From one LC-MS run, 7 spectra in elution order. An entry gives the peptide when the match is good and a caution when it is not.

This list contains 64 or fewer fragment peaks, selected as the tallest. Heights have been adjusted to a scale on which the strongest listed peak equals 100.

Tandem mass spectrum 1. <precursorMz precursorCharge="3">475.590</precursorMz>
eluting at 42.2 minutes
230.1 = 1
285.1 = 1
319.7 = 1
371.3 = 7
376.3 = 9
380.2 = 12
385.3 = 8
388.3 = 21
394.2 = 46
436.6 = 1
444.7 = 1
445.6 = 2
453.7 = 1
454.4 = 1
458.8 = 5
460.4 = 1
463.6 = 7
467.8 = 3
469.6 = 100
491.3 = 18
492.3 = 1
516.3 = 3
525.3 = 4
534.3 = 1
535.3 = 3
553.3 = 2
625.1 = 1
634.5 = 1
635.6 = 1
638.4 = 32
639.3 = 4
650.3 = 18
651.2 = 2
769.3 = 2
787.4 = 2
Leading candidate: (tmt)-ASFN(deam)HFDK(tmt) (0.98)
Bonds covered: 5 of 7
Measured neutral mass: 1423.748 Da
Peak assignments: 376.3 y(1), 491.3 y(2), 638.4 y(3), 445.6 y(5)^2, 535.3 b(3), 650.3 b(4), 787.4 b(5), 394.2 b(5)^2, 467.8 b(6)^2, 525.3 b(7)^2, 769.3 b(5)-18, 385.3 b(5)-18^2, 458.8 b(6)-18^2, 516.3 b(7)-18^2, 388.3 b(2) or y(4)^2, 469.6 parent-18^3, 492.3 y(2) iso1, 639.3 y(3) iso1, 651.2 b(4) iso1

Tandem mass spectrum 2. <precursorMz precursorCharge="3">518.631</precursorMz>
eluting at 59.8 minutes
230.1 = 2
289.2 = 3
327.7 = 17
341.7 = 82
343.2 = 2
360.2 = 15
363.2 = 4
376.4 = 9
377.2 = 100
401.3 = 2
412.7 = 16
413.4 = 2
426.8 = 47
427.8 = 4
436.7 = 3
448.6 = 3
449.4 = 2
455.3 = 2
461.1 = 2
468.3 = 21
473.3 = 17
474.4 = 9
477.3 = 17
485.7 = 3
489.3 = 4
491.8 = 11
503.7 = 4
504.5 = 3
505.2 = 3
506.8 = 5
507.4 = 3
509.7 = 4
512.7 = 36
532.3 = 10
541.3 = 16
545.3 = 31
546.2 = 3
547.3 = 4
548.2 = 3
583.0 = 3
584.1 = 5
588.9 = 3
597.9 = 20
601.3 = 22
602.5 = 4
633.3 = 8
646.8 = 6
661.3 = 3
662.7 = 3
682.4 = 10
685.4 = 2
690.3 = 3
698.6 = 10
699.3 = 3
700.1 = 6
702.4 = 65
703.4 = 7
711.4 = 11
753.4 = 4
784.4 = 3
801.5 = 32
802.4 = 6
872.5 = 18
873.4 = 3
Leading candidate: (tmt)-LMAHAVTQLANR (0.99)
Bonds covered: 8 of 11
Measured neutral mass: 1552.871 Da
Peak assignments: 289.2 y(2), 360.2 y(3), 473.3 y(4), 601.3 y(5), 702.4 y(6), 801.5 y(7), 401.3 y(7)^2, 872.5 y(8), 436.7 y(8)^2, 545.3 b(3), 682.4 b(4), 341.7 b(4)^2, 753.4 b(5), 377.2 b(5)^2, 426.8 b(6)^2, 477.3 b(7)^2, 633.3 b(10)^2, 455.3 y(4)-18, 468.3 b(7)-18^2, 512.7 parent-18^3, 546.2 b(3) iso1, 703.4 y(6) iso1, 802.4 y(7) iso1, 873.4 y(8) iso1

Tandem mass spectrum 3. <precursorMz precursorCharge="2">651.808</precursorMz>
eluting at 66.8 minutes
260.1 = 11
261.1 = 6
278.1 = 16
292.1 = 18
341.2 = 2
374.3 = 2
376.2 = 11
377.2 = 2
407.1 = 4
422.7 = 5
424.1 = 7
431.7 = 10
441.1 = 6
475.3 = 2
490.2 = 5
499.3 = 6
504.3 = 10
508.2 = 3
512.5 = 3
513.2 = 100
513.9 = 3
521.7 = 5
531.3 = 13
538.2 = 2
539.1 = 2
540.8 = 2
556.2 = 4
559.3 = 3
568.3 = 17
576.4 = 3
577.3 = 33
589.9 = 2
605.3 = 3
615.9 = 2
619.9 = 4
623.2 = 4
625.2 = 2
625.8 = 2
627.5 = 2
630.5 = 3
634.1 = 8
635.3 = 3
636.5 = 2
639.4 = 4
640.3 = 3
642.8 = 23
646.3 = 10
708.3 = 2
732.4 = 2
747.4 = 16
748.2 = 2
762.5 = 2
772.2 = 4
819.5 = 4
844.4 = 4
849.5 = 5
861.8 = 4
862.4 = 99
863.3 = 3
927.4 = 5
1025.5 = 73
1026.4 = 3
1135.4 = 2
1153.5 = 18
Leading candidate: (tmt)-STLDTDYQM (0.99)
Bonds covered: 6 of 8
Measured neutral mass: 1301.601 Da
Peak assignments: 278.1 y(2), 441.1 y(3), 556.2 y(4), 772.2 y(6), 531.3 b(3), 646.3 b(4), 747.4 b(5), 862.4 b(6), 1025.5 b(7), 1153.5 b(8), 260.1 y(2)-18, 424.1 y(3)-17, 513.2 b(3)-18, 844.4 b(6)-18, 642.8 parent-18^2, 748.2 b(5) iso1, 863.3 b(6) iso1, 1026.4 b(7) iso1

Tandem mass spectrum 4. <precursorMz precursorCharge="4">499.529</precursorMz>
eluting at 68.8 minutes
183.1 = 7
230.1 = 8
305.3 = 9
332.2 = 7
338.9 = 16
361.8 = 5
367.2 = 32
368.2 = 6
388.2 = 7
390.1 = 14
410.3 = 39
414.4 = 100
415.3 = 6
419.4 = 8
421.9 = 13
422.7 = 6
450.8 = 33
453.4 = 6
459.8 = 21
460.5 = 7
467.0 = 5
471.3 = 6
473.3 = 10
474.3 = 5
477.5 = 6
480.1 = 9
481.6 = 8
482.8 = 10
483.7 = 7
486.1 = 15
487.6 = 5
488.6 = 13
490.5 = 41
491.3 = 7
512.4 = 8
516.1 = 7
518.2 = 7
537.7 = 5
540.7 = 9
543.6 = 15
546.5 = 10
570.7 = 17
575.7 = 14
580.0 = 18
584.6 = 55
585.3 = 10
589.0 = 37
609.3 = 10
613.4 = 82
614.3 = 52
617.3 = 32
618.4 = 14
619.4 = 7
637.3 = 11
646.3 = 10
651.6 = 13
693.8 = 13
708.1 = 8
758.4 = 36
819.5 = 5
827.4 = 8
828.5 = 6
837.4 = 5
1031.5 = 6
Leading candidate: (tmt)-HLEIN(-nh3)PDHPIVETLR (0.75)
Measured neutral mass: 1994.087 Da
Peak assignments: 518.2 y(4), 617.3 y(5), 827.4 y(7), 414.4 y(7)^2, 482.8 y(8)^2, 540.7 y(9)^2, 589.0 y(10)^2, 637.3 y(11)^2, 693.8 y(12)^2, 758.4 y(13)^2, 543.6 y(14)^3, 367.2 b(1), 480.1 b(2), 609.3 b(3), 305.3 b(3)^2, 361.8 b(4)^2, 819.5 b(5), 410.3 b(5)^2, 1031.5 b(7), 584.6 b(8)^2, 580.0 y(10)-18^2, 575.7 b(8)-18^2, 368.2 b(1) iso1, 618.4 y(5) iso1

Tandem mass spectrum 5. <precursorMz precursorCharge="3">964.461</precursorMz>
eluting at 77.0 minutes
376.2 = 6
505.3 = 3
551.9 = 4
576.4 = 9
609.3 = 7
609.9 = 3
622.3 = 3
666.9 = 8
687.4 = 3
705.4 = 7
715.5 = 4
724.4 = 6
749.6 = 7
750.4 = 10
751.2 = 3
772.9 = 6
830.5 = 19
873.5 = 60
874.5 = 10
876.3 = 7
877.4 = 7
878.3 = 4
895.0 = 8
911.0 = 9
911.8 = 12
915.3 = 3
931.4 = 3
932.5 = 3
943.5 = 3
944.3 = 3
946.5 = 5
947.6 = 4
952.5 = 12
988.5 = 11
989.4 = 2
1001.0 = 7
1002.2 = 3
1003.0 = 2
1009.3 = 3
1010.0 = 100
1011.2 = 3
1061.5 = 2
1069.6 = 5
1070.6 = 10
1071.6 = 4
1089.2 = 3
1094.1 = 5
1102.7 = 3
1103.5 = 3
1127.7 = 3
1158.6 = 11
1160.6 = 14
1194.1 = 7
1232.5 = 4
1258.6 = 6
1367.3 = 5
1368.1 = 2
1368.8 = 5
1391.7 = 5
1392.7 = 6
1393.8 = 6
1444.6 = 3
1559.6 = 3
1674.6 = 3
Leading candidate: (tmt)-K(tmt)WSLEDDDD(-h2o)DEDDPAEAEK(tmt) (0.65); alternatively (tmt)-K(tmt)WSLEDDD(-h2o)DDEDDPAEAEK(tmt) (0.15); alternatively (tmt)-K(tmt)WSLEDDDDD(-h2o)EDDPAEAEK(tmt) (0.05)
The fragments leave the site open.
Measured neutral mass: 2890.361 Da
Peak assignments for the leading candidate: 376.2 y(1), 505.3 y(2), 576.4 y(3), 705.4 y(4), 873.5 y(6), 988.5 y(7), 1232.5 y(9), 1444.6 y(11), 1559.6 y(12), 1674.6 y(13), 1102.7 b(5), 551.9 b(5)^2, 666.9 b(7)^2, 724.4 b(8)^2, 772.9 b(9)^2, 830.5 b(10)^2, 895.0 b(11)^2, 952.5 b(12)^2, 1010.0 b(13)^2, 1094.1 b(15)^2, 1158.6 b(16)^2, 1194.1 b(17)^2, 1258.6 b(18)^2, 687.4 y(4)-18, 943.5 b(12)-18^2, 1001.0 b(13)-18^2, 874.5 y(6) iso1, 989.4 y(7) iso1

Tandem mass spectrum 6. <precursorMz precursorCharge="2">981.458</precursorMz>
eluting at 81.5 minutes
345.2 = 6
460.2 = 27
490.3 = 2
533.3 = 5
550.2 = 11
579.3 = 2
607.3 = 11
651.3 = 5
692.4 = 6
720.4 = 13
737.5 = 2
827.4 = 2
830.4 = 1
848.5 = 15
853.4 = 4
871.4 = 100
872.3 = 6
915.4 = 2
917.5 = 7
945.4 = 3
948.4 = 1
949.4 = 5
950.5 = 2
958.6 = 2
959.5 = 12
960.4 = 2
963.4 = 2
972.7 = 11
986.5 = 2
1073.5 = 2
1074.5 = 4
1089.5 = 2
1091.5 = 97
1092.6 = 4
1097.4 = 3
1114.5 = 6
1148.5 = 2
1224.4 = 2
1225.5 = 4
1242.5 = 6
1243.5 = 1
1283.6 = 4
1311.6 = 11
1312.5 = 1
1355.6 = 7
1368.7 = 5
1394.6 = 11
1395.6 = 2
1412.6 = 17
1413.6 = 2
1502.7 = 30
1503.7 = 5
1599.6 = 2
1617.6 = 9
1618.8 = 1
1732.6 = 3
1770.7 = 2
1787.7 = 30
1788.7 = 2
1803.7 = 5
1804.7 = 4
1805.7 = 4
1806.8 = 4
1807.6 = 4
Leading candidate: (tmt)-DDFLQQN(deam)GYTPYDR (0.99)
Bonds covered: 11 of 13
Measured neutral mass: 1960.901 Da
Peak assignments: 550.2 y(4), 651.3 y(5), 871.4 y(7), 986.5 y(8), 1114.5 y(9), 1242.5 y(10), 1355.6 y(11), 1502.7 y(12), 1617.6 y(13), 345.2 b(1), 460.2 b(2), 607.3 b(3), 720.4 b(4), 848.5 b(5), 1091.5 b(7), 1148.5 b(8), 1311.6 b(9), 1412.6 b(10), 1787.7 b(13), 533.3 y(4)-17, 853.4 y(7)-18, 1097.4 y(9)-17, 1225.5 y(10)-17, 830.4 b(5)-18, 959.5 b(6)-17, 1073.5 b(7)-18, 1074.5 b(7)-17, 1394.6 b(10)-18, 1770.7 b(13)-17, 579.3 a(3), 692.4 a(4), 1283.6 a(9), 972.7 parent-18^2, 872.3 y(7) iso1, 960.4 b(6)-17 iso1, 1092.6 b(7) iso1, 1243.5 y(10) iso1, 1312.5 b(9) iso1, 1413.6 b(10) iso1, 1503.7 y(12) iso1, 1618.8 y(13) iso1, 1788.7 b(13) iso1

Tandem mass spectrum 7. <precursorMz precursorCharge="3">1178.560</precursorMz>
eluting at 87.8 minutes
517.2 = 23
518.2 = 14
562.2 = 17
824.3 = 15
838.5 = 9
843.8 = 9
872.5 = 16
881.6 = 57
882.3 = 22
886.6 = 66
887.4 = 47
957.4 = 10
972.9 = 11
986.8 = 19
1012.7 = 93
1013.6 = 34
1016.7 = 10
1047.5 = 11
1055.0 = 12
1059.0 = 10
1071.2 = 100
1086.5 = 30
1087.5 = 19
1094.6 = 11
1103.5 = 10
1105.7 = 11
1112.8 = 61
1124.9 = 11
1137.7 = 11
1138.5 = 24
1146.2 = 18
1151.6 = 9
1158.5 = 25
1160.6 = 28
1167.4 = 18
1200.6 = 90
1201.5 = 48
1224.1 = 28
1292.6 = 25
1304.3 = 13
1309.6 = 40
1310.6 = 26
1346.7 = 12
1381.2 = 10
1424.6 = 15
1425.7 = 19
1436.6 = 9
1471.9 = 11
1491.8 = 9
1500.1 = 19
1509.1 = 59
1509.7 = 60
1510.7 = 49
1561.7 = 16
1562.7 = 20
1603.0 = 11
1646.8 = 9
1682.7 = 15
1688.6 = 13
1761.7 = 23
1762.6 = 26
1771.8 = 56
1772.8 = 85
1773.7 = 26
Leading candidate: (tmt)-VGEEQGQENPPDHDPIHDQSWYLDQTLR at M+1 (0.90)
Bonds covered: 13 of 27
Measured neutral mass: 3532.658 Da (M+1 peak)
Peak assignments: 517.2 y(4), 1094.6 y(8), 1309.6 y(10), 1424.6 y(11), 1561.7 y(12), 1771.8 y(14), 886.6 y(14)^2, 1012.7 y(16)^2, 1224.1 y(20)^2, 1381.2 y(23)^2, 1603.0 y(27)^2, 957.4 b(7), 1086.5 b(8), 1200.6 b(9), 1646.8 b(13), 1761.7 b(14), 881.6 b(14)^2, 986.8 b(16)^2, 1055.0 b(17)^2, 1112.8 b(18)^2, 1509.1 b(24)^2, 1292.6 y(10)-17, 872.5 b(14)-18^2, 1103.5 b(18)-18^2, 1167.4 y(19)^2 or b(19)-18^2, 1509.7 y(25)^2 or b(12), 1087.5 b(8) iso1, 1201.5 b(9) iso1, 1310.6 y(10) iso1, 1762.6 b(14) iso1

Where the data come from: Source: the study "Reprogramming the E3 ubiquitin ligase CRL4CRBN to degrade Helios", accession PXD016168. Species: Homo sapiens. Peptides were produced with trypsin as the protease. Run on Orbitrap Fusion Lumos, fragmented with CID. MS2 resolution: low (0.5 m/z tolerance).